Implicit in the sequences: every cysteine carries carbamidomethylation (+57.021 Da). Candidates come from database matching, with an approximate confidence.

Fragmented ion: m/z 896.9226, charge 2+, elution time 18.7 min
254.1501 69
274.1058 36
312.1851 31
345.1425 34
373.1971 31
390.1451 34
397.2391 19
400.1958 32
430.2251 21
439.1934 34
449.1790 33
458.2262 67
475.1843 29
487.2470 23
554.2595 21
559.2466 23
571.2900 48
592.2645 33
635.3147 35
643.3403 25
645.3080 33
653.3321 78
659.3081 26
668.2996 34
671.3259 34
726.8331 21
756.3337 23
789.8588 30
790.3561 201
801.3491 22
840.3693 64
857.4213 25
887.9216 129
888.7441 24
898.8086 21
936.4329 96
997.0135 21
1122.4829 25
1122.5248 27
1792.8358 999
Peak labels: 254.1501 is b3-H2O, 345.1425 is TGAN(+0.98) internal, 400.1958 is GGVW internal, 458.2262 is b5, 554.2595 is b7-H2O, 643.3403 is a8, 645.3080 is y5, 653.3321 is b8-H2O, 659.3081 is y12-H2O²⁺, 671.3259 is b8, 789.8588 is y15²⁺, 790.3561 is y6-H2O, 801.3491 is b16-NH3²⁺, 840.3693 is y16²⁺, 857.4213 is b9, 887.9216 is parent-H2O²⁺, 936.4329 is y8, 1122.5248 is y9, 1792.8358 is parent
Best hit: LTGAN(+0.98)GGVWGAYFGEHR - strong, 85%
PTMs: deamidation on N5
Calculated mass: 1791.8329 Da
Bond coverage: 6 of 16
Measured neutral mass: 1791.831 Da
Residues the ladder does not order: G3-N5, G6-V8, G10-Y12, F13-R17

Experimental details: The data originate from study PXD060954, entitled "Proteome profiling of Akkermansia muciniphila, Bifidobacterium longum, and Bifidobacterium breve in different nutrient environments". The analysed material came from Akkermansia muciniphila ATCC BAA-835. Recorded for this sample: strain: ATCC BAA-835; treatment: monoculture; medium: BHI base medium; material: cell pellet; time: 24 h. Digest: trypsin. Analysis was carried out on timsTOF Pro.